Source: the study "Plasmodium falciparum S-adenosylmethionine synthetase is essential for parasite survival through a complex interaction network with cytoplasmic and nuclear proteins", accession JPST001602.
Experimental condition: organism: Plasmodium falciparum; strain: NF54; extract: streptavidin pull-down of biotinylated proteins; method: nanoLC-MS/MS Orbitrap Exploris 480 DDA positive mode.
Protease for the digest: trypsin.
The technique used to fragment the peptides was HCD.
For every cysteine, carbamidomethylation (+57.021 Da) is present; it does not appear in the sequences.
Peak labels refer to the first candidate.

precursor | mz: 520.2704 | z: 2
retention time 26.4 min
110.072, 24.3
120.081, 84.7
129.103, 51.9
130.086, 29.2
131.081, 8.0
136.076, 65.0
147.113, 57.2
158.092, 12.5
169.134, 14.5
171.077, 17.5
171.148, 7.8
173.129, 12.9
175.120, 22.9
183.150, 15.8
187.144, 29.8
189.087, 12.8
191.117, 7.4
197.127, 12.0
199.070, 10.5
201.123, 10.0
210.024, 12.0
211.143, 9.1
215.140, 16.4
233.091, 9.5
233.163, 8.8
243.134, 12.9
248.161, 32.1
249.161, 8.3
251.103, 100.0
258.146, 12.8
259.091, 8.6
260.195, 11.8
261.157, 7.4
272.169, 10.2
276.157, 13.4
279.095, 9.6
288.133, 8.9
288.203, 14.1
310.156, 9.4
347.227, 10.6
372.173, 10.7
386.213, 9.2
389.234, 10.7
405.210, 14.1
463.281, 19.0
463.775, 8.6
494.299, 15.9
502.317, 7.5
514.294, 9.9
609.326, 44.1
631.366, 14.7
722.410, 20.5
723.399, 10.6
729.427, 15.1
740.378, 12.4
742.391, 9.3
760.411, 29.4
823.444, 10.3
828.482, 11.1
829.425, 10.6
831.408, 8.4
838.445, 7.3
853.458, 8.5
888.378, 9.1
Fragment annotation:
147.113	y1 +K
248.161	y2 +T
347.227	y3 +V
494.299	y4 +F
609.326	y5 +D
722.410	y6 +L
129.103	y1-H2O
130.086	y1-NH3
199.070	b2-H2O
189.087	a2
120.081	immonium F
Sequences that fit: {"ESTLDFVTK": "high"}
Modified residues: none
Molecular formula: C46H74N10O17
Theoretical neutral mass: 1038.5233 Da
Mass error: +2.8 ppm
Explained intensity: 32%
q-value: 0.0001
Precursor neutral mass: 1038.526 Da
Residues whose order the peaks leave open: E1-T3